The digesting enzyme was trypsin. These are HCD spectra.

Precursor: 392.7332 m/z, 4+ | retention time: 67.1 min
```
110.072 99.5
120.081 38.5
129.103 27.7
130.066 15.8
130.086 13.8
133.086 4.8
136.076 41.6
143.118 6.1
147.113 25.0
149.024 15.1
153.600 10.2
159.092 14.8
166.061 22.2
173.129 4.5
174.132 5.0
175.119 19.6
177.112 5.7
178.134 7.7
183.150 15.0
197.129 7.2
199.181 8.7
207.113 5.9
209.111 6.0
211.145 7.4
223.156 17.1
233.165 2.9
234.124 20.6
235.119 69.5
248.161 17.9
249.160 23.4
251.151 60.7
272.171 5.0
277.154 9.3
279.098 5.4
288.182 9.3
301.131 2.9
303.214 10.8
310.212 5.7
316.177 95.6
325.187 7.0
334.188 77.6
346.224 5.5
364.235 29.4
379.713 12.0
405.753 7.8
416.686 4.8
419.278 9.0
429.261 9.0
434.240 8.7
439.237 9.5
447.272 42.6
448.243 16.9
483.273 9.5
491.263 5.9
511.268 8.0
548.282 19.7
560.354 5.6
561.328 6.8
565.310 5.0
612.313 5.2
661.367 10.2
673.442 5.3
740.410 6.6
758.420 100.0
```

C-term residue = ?
K = lysine.

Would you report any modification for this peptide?
No, there is none to report.

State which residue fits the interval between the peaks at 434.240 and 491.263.
A gap of 57.023 fits glycine (G), residue mass 57.021.

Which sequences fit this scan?
HPVLLLHPLGGWTK
Assignment confidence: 99%

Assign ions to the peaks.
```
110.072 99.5 [imm. H]
120.081 38.5 [none]
129.103 27.7 [y1-H2O]
130.066 15.8 [none]
130.086 13.8 [y1-NH3]
133.086 4.8 [none]
136.076 41.6 [none]
143.118 6.1 [none]
147.113 25.0 [y1]
149.024 15.1 [none]
153.600 10.2 [none]
159.092 14.8 [imm. W]
166.061 22.2 [none]
173.129 4.5 [none]
174.132 5.0 [none]
175.119 19.6 [none]
177.112 5.7 [none]
178.134 7.7 [none]
183.150 15.0 [internal-PL-CO]
197.129 7.2 [internal-PV]
199.181 8.7 [none]
207.113 5.9 [none]
209.111 6.0 [y3-NH3^2]
211.145 7.4 [internal-PL]
223.156 17.1 [internal-LH-CO]
233.165 2.9 [none]
234.124 20.6 [none]
235.119 69.5 [b2]
248.161 17.9 [y2]
249.160 23.4 [none]
251.151 60.7 [internal-LH]
272.171 5.0 [none]
277.154 9.3 [none]
279.098 5.4 [none]
288.182 9.3 [none]
301.131 2.9 [internal-GGW]
303.214 10.8 [none]
310.212 5.7 [internal-PVL]
316.177 95.6 [b3-H2O]
325.187 7.0 [internal-PLGG]
334.188 77.6 [b3]
346.224 5.5 [none]
364.235 29.4 [internal-LLH]
379.713 12.0 [y7^2]
405.753 7.8 [b7^2]
416.686 4.8 [none]
419.278 9.0 [a4]
429.261 9.0 [b4-H2O]
434.240 8.7 [y3]
439.237 9.5 [y8-H2O^2]
447.272 42.6 [b4]
448.243 16.9 [y8^2]
483.273 9.5 [none]
491.263 5.9 [y4]
511.268 8.0 [internal-PLGGW]
548.282 19.7 [y5]
560.354 5.6 [b5]
561.328 6.8 [y10^2]
565.310 5.0 [none]
612.313 5.2 [internal-PLGGWT]
661.367 10.2 [y6]
673.442 5.3 [b6]
740.410 6.6 [y7-H2O]
758.420 100.0 [y7]
```